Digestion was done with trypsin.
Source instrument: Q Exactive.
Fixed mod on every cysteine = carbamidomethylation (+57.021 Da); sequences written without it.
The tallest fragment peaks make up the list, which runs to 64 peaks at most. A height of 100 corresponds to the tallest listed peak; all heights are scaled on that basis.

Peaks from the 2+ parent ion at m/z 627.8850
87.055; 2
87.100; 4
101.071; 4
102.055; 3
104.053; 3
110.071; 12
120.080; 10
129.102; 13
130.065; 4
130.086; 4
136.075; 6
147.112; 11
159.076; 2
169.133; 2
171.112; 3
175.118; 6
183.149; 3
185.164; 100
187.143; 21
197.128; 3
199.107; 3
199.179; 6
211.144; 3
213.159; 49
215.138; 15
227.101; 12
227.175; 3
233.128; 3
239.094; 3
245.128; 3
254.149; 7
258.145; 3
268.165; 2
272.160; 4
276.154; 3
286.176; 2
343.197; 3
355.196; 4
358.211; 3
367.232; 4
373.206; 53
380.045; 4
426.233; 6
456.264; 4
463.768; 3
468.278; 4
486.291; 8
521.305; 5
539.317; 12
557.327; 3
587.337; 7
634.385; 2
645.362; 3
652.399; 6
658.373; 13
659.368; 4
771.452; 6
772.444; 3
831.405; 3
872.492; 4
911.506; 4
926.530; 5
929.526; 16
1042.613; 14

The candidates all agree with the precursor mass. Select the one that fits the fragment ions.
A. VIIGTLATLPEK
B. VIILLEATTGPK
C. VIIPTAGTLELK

VIIGTLATLPEK (A). Match counts for b and y ions: 10 for A, 4 for B and 5 for C.

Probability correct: 99%
Peaks accounted for: 102.055 [imm(E)]; 129.102 [y1-H2O]; 130.086 [y1-NH3]; 147.112 [y1]; 159.076 [internal GT]; 171.112 [internal IG]; 183.149 [internal LP-CO]; 185.164 [a2]; 187.143 [internal TL-CO]; 197.128 [internal TL-H2O]; 199.107 [internal PE-CO]; 199.179 [internal II-CO]; 211.144 [internal LP]; 213.159 [b2]; 215.138 [internal TL]; 227.101 [internal PE]; 227.175 [internal II]; 254.149 [internal IGT-H2O]; 258.145 [y2-H2O]; 268.165 [internal TLA-H2O]; 272.160 [internal IGT]; 276.154 [y2]; 286.176 [internal TLA]; 343.197 [internal GTLA]; 355.196 [y3-H2O]; 373.206 [y3]; 456.264 [y9-H2O++]; 468.278 [y4-H2O]; 486.291 [y4]; 587.337 [y5]; 658.373 [y6]; 771.452 [y7]; 929.526 [y9]; 1042.613 [y10]